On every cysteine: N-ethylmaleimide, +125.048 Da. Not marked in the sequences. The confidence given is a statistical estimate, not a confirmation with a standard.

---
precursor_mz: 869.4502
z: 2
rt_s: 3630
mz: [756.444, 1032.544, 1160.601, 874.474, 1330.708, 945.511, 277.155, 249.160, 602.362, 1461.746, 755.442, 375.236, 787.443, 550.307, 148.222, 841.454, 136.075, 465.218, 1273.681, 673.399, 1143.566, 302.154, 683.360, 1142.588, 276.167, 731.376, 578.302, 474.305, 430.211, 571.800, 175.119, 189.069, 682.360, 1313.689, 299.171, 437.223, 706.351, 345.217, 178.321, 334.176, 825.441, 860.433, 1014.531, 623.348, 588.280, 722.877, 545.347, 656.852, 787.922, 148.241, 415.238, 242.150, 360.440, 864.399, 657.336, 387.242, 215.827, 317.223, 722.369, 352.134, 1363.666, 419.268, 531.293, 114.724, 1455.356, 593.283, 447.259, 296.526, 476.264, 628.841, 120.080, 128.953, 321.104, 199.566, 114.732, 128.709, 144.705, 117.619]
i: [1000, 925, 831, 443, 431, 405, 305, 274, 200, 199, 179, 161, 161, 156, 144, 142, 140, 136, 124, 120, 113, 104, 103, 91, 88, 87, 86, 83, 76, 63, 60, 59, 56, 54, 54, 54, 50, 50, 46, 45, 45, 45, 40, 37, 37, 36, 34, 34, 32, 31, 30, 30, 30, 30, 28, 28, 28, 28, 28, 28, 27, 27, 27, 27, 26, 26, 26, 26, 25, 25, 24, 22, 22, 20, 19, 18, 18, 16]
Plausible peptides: {"YLMGLQSASNAGAVVTR": "99%"}
Modifications: none | Chemical formula: C74H124N22O24S | Mass error: -1.2 ppm | Bond coverage: 15 of 16 | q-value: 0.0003 | Precursor neutral mass: 1736.886 Da | Order not fixed by the main ion series: G12-A13
Peak annotations:
136.075 imm Y
175.119 y1
189.069 int. MG
242.150 int. LQ
249.160 a2
276.167 y2
277.155 b2
299.171 int. GLQ
302.154 int. LMG
375.236 y3
415.238 int. LMGL
430.211 int. MGLQ
437.223 a4
465.218 b4
474.305 y4
550.307 a5
571.800 y12-H2O²⁺
578.302 b5
602.362 y6
656.852 y14-H2O²⁺
673.399 y7
722.369 y15-H2O²⁺
722.877 y15-H2O²⁺ iso1
731.376 y15²⁺
787.443 y8
787.922 y16²⁺
874.474 y9
945.511 y10
1014.531 y11-H2O
1032.544 y11
1142.588 y12-H2O
1143.566 y12-NH3
1160.601 y12
1273.681 y13
1313.689 y14-NH3
1330.708 y14
1363.666 b14
1461.746 y15

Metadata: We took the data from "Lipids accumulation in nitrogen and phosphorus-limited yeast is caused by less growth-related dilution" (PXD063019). Organisms in this study: Yarrowia lipolytica and Rhodotorula toruloides. Sample conditions: strain: IFO0880; material: cells; method: label-free data-dependent acquisition, Orbitrap Fusion Lumos. Enzymatic digestion was performed using trypsin. Ion dissociation was performed by HCD.